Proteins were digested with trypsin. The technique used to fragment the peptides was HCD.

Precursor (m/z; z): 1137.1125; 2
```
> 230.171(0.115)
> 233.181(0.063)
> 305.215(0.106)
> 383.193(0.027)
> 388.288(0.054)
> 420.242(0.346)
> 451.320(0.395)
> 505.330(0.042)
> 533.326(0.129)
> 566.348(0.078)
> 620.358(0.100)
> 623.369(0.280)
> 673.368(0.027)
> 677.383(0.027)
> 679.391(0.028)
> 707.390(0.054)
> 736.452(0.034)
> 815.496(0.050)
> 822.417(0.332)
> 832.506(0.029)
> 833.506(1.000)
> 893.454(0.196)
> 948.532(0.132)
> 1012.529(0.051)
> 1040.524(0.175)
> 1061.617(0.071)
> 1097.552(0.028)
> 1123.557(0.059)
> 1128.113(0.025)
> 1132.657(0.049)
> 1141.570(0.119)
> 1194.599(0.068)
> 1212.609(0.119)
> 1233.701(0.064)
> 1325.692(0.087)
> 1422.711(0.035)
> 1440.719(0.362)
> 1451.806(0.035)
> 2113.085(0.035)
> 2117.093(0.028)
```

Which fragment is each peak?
{"305.215": "whole tag", "383.193": "internal DPLG", "420.242": "b1", "451.320": "y1", "505.330": "a2", "533.326": "b2", "566.348": "y2", "620.358": "b3", "623.369": "y3", "679.391": "a4", "707.390": "b4", "736.452": "y4", "815.496": "y5-H2O", "822.417": "b5", "833.506": "y5", "893.454": "b6", "948.532": "y6", "1012.529": "a7", "1040.524": "b7", "1061.617": "y7", "1123.557": "b8-H2O", "1128.113": "parent-H2O++", "1132.657": "y8", "1141.570": "b8", "1194.599": "b9-H2O", "1212.609": "b9", "1233.701": "y9", "1325.692": "b10", "1422.711": "b11-H2O", "1440.719": "b11", "1451.806": "y11"}

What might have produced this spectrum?
(+304.21)-DISSDAFTALDPLGDK(+304.21), 0.99

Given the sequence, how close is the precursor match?
Error +0.9 ppm vs. calculated m/z 1137.1115.

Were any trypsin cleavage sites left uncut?
No missed cleavages.

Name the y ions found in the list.
y1, y2, y3, y4, y5, y6, y7, y8, y9 and y11.

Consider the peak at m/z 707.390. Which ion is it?
The ion at m/z 707.390 is b4, corresponding to the first 4 residues (DISS), charge 1+.